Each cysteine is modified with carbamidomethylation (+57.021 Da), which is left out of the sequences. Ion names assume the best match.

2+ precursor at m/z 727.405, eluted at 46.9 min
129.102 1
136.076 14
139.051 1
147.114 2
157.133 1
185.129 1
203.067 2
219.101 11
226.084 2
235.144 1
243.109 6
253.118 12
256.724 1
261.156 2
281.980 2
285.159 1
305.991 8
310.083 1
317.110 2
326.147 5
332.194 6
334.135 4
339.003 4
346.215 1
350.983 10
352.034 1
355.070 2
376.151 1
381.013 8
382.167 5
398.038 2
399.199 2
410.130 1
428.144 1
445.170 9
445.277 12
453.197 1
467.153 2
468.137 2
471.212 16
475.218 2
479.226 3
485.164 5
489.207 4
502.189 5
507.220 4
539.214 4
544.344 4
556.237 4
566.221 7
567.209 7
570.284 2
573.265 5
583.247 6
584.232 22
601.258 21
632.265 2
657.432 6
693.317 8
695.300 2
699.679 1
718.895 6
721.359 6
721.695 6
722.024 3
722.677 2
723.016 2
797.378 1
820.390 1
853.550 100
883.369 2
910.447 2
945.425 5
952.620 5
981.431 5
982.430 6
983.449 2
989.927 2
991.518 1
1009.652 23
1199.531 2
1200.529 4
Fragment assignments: y1 at 147.114; y2 at 261.156; y3 at 332.194; y4 at 445.277; y5 at 544.344; y6 at 657.432; y8 at 853.550; y9 at 952.620; y10 at 1009.652; b2 at 203.067; b3 at 317.110; b4 at 445.170; b5 at 502.189; b6 at 601.258; b8 at 797.378; y1-H2O at 129.102; b4-NH3 at 428.144; b5-NH3 at 485.164; b6-H2O at 583.247; b6-NH3 at 584.232; b10-H2O at 991.518; a6 at 573.265; precursor-NH3^2+ at 718.895; int(LA-CO) at 157.133; int(LA) at 185.129; int(NQ) at 243.109; int(QGV) at 285.159; int(NQGV) at 399.199
Best candidate: SDNQGVPVLVLANK
Estimated probability: 99%
Modified residues: none; Explained intensity: 54%; Protein: ADP-ribosylation factor-like protein 4D (ARL4D, P49703); Protein positions: 123-136; Neutral mass: 1452.795 Da; Residues the ladder does not order: S1-D2, P7-V8

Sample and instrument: organism=Homo sapiens. Fragmentation was done with HCD.